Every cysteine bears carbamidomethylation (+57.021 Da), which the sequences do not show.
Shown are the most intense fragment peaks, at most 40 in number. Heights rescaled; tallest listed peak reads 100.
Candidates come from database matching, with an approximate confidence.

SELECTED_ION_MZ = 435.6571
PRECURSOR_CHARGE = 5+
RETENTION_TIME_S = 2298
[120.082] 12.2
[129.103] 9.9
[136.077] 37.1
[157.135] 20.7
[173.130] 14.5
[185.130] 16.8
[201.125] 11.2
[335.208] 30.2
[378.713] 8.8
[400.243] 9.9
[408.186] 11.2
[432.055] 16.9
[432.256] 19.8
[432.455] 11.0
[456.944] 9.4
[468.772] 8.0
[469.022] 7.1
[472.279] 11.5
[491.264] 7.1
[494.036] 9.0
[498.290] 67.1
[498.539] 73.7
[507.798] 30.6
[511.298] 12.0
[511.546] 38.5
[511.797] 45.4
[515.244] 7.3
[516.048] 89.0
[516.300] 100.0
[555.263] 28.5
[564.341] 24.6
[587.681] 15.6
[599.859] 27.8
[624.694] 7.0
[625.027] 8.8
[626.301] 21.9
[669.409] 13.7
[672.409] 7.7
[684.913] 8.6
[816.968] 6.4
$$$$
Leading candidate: IATQKTYGLALAKLGRANER [very likely, 90%]
PTMs: none; Calculated monoisotopic mass: 2173.2331 Da; Bond coverage: 9 of 19; Protein match: Transketolase-like protein 2 (TKTL2, Q9H0I9); Location: 319-338; Taxon: Homo sapiens
Peaks accounted for:
imm Y 136.077
a2 157.135
b2 185.130
y11+++ 400.243
precursor-H2O^5 432.055
precursor-NH3^5 432.256
precursor-NH3^5 M+1 432.455
y13+++ 456.944
y8++ 472.279
y9++ 507.798
y14+++ 511.298
y10++ 564.341
y16+++ 587.681
y11++ 599.859
y13++ 684.913
y15++ 816.968

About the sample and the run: The sample was taken from Homo sapiens. Proteolysis: trypsin. The spectra were recorded with HCD fragmentation.